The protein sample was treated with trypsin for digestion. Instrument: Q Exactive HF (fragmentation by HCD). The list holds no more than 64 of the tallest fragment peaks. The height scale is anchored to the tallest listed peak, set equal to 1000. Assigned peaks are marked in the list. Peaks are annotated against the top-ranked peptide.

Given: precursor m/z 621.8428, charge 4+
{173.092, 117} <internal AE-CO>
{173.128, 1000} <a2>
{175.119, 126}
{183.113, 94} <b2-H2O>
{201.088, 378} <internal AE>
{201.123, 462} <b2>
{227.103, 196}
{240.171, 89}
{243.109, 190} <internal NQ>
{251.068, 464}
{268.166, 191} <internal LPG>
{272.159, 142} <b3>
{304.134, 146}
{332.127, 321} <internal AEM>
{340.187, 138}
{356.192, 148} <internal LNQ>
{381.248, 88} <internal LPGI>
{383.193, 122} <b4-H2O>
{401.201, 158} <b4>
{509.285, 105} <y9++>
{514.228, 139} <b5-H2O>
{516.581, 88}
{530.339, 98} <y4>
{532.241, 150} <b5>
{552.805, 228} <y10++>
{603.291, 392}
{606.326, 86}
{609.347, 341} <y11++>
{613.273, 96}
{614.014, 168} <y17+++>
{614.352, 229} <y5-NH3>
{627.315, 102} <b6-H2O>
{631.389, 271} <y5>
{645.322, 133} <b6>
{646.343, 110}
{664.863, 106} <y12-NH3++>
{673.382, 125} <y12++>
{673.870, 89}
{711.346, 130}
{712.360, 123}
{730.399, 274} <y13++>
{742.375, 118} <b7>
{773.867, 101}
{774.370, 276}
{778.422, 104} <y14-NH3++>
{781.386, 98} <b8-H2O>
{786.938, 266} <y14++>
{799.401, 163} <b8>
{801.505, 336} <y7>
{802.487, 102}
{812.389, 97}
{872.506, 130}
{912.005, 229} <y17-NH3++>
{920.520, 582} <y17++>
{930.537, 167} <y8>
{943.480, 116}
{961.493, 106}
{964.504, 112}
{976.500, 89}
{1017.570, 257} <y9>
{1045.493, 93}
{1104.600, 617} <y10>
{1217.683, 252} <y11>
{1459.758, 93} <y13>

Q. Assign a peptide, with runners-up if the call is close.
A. SIAEMLPGILNQLSSEGLTNLRK
Probability: 0.99

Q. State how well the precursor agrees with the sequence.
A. Theoretical m/z 621.8427; mass error +0.1 ppm.

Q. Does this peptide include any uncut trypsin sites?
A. Cleavage was missed after R22, for a total of 1.

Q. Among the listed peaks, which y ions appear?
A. y4, y5, y7, y8, y9, y10, y11, y12, y13, y14 and y17.

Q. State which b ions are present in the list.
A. b2, b3, b4, b5, b6, b7 and b8.